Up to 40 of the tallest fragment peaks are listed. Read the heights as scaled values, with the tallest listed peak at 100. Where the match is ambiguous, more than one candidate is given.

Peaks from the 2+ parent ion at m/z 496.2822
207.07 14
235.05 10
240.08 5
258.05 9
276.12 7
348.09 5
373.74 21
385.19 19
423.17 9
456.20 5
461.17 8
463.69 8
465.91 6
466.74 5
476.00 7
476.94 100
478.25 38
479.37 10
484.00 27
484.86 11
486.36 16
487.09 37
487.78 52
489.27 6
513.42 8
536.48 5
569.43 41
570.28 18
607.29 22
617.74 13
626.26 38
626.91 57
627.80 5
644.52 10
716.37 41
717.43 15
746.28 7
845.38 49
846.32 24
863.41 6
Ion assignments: 845.38 b(7); 716.37 b(6); 569.43 b(5); 487.09 parent-H2O^2+; 846.32 b(7) isotope; 607.29 y(5); 385.19 b(3); 570.28 b(5) isotope; 717.43 b(6) isotope; 258.05 y(2)-H2O; 423.17 y(3); 276.12 y(2); 456.20 b(4)
Top hit: RLDALFEK (almost certain)
Elemental formula: C45H74N12O13 | Precursor error: +0.0 ppm | Matched intensity: 37% | From protein: Interferon-related developmental regulator N-terminal domain-containing protein (CHLRE_03g202500v5, A0A2K3DZC3) | Position in protein: 62-69 | Residues whose order the peaks leave open: R1-D3

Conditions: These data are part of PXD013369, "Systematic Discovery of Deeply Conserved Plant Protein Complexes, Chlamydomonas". Derived from Chlamydomonas reinhardtii. The digestion used trypsin. Low-resolution MS/MS; allow 0.5 m/z on fragment masses.